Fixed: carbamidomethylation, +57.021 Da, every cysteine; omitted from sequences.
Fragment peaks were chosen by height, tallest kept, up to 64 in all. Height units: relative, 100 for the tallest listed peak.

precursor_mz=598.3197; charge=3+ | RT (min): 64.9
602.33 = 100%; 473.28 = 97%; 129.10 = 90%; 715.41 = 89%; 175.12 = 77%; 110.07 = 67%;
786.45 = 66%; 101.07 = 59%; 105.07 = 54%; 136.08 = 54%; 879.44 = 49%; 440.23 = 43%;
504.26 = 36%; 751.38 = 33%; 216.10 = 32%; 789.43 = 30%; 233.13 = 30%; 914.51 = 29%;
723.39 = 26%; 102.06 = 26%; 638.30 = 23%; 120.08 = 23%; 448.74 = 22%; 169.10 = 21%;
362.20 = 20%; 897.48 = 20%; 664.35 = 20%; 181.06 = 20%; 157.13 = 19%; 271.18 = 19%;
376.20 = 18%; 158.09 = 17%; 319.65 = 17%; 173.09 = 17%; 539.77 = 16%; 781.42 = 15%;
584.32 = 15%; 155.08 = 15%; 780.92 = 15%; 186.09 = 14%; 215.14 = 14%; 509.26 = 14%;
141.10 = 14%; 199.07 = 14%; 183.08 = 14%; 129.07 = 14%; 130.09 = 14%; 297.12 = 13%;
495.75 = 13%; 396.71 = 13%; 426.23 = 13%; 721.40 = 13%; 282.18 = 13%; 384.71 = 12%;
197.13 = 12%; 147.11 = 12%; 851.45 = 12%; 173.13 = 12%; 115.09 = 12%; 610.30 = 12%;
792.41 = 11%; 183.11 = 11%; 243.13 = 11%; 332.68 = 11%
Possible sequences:
* SQHRELQQALEGQLR - 99%
Mods: none
Elemental formula: C74H125N27O25
Monoisotopic mass: 1791.9340 Da
Intensity explained: 64%
From protein: Differentially expressed in FDCP 6 homolog (DEF6, Q9H4E7)
Protein positions: 387-401
Order not fixed by the main ion series: S1-Q2, H3-R4, G12-L14
Labelled peaks: imm Q at 101.07 | imm E at 102.06 | imm H at 110.07 | y1-NH3 at 158.09 | y1 at 175.12 | int. GQ at 186.09 | b2-NH3 at 199.07 | int. EL-CO at 215.14 | b2 at 216.10 | int. EL at 243.13 | y2-NH3 at 271.18 | b5^2 at 319.65 | b6^2 at 376.20 | b7^2 at 440.23 | y4 at 473.28 | b8-NH3^2 at 495.75 | b8^2 at 504.26 | b4 at 509.26 | b9^2 at 539.77 | y5-H2O at 584.32 | y5 at 602.33 | b5 at 638.30 | y6 at 715.41 | a6 at 723.39 | b6 at 751.38 | y13-NH3^2 at 780.92 | y13-NH3^2 13C at 781.42 | y7 at 786.45 | y13^2 at 789.43 | a7 at 851.45 | b7 at 879.44 | y8-NH3 at 897.48 | y8 at 914.51

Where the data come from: Sample species: Homo sapiens. Conditions of this sample: material: peripheral blood mononuclear cells; treatment: untreated control; extract: cytoplasmic proteins; method: LC-MS/MS, Q Exactive. Proteins were digested with trypsin. Tandem mass spectra were obtained by HCD.